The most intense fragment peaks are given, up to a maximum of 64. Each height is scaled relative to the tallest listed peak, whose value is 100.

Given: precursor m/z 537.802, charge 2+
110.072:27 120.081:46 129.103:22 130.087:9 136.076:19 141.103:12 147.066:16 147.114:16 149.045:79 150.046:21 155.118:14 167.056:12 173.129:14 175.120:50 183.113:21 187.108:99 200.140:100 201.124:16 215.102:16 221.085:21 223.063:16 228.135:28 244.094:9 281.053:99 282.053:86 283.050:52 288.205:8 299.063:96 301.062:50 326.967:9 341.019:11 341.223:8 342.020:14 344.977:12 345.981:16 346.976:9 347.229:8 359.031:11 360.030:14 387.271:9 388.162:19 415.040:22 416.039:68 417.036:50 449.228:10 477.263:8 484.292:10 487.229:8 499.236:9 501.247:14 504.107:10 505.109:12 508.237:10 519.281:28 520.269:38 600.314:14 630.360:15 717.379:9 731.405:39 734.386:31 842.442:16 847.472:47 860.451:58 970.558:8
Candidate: NLLSYHVTK (confidence 0.99)
Elemental formula: C49H79N13O14
Explained intensity: 19%
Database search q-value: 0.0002
Peak assignments: 110.072 imm. H | 129.103 y1-18 | 130.087 y1-17 | 136.076 imm. Y | 147.114 y1 | 200.140 a2 | 228.135 b2 | 341.223 b3 | 347.229 y3 | 484.292 y4 | 734.386 y6 | 847.472 y7
Another precursor seems to contribute: DVETNELVR, 2+, precursor 537.78. Ions: 175.120 y1 | 215.102 b2 | 387.271 y3 | 630.360 y5 | 731.405 y6 | 860.451 y7

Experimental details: The sample analysed here came from Saccharomyces cerevisiae. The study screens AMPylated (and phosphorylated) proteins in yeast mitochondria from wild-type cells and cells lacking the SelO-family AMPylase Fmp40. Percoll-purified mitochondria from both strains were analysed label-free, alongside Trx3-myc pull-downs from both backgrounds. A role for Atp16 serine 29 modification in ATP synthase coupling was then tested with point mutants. Conditions of this sample: material: mitochondria; genotype: fmp40 deletion; method: Orbitrap Exploris 480, DDA positive mode. Proteins were proteolysed with trypsin. Fragmented by HCD.